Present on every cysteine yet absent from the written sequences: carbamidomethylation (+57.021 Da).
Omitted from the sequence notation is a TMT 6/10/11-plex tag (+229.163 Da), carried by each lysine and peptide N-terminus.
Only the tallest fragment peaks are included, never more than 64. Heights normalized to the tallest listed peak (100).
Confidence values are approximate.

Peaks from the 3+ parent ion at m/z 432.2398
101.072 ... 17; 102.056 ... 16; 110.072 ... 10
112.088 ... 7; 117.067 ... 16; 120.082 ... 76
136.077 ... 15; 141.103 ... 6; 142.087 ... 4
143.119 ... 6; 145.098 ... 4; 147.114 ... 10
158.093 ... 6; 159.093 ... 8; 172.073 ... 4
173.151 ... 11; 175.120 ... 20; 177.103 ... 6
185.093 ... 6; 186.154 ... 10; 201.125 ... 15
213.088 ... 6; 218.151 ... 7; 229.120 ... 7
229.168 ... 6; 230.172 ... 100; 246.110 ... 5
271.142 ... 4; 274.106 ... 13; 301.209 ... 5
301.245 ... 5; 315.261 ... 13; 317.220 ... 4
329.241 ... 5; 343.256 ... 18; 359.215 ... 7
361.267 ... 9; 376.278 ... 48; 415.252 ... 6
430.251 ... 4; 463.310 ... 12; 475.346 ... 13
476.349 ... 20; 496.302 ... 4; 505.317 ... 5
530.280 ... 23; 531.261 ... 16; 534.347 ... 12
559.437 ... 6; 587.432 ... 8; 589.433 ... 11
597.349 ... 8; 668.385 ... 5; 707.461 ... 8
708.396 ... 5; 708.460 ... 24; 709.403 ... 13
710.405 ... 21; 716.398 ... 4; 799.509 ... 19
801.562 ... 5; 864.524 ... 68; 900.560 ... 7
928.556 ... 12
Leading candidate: ANDPATAHLR
Confidence: 0.90
Modifications: only the fixed ones
Calculated monoisotopic mass: 1293.6992 Da
Mass error: -1.3 ppm
Share of listed intensity explained: 22%
From protein: Phosphomethylpyrimidine synthase (thiC, Q0KF34)
Position in protein: 113-122
Measured neutral mass: 1293.698 Da
What each peak is: 175.12 -> y(1) | 496.30 -> y(4) | 597.35 -> y(5) | 668.39 -> y(6) | 301.21 -> b(1) | 415.25 -> b(2) | 530.28 -> b(3) | 158.09 -> y(1)-NH3 | 110.07 -> H immonium | 112.09 -> R-NH3 immonium | 230.17 -> whole tag

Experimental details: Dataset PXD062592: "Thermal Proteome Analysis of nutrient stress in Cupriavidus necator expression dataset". The sample was obtained from Cupriavidus necator H16. Sample conditions: strain: H16; material: cells. Digest: trypsin. These spectra were measured on Q Exactive. Peaks come from MaxQuant's processed lists, in which most multiply charged fragments are given as 1+.